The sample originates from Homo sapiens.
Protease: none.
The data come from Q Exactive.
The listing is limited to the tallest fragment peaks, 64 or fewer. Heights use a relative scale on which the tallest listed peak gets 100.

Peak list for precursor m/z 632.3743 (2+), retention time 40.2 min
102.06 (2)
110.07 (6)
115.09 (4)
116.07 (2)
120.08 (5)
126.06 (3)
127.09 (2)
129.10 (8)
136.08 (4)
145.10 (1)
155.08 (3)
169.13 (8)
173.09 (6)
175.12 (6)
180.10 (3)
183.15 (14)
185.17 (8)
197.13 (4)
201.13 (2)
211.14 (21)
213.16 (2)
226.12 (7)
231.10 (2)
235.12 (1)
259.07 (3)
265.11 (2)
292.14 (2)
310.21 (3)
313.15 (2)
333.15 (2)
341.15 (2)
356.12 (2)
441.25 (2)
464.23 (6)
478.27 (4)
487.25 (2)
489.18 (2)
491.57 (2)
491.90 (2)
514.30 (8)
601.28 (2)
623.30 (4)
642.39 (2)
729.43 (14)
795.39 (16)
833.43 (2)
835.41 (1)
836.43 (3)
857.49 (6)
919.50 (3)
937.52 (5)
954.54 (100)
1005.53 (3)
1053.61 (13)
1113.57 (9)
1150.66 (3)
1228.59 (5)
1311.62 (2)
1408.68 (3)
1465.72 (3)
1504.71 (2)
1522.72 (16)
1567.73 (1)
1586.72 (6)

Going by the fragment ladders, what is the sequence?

Neutral precursor mass: 1262.734 Da, from m/z 632.3743 at charge 2+.

y fragments, read from the C-terminus, starting with one water and one proton (19.018):
y1 175.12: +156.10 = R
y(n) 514.30: +339.18 = a gap, not read here
y(n) 642.39: +128.09 = K
y(n) 729.43: +87.04 = S
y(n) 857.49: +128.06 = Q
y(n) 954.54: +97.05 = P
y(n) 1053.61: +99.07 = V
y(n) 1150.66: +97.05 = P
Remaining mass between the last y ion and MH+: 113.08 = L/I

We read the b series from the N-terminus, starting from a proton (1.007):
b2 211.14: +210.13 = tentatively L/I + P, order unknown
b3 310.21: +99.07 = V

Combined: LPVPQSK[339.18]R. These steps give only the mass of each gap. L stands for leucine or isoleucine, which have the same mass.

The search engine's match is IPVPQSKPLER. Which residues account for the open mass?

339.18 Da is PLE, whose residues add up to 339.179.
Whole peptide: calculated 1262.735 Da, measured 1262.734.

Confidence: 0.99
What each peak is: 954.54 -> y8+, 211.14 -> b2+, 183.15 -> a2+, 729.43 -> y6+, 1053.61 -> y9+, 169.13 -> internal PV-CO, 514.30 -> y4+, 226.12 -> internal PQ, 175.12 -> y1+, 857.49 -> y7+, 937.52 -> y8-NH3+, 197.13 -> internal PV, 310.21 -> b3+, 1150.66 -> y10+, 102.06 -> E immonium, 642.39 -> y5+, 313.15 -> internal PQS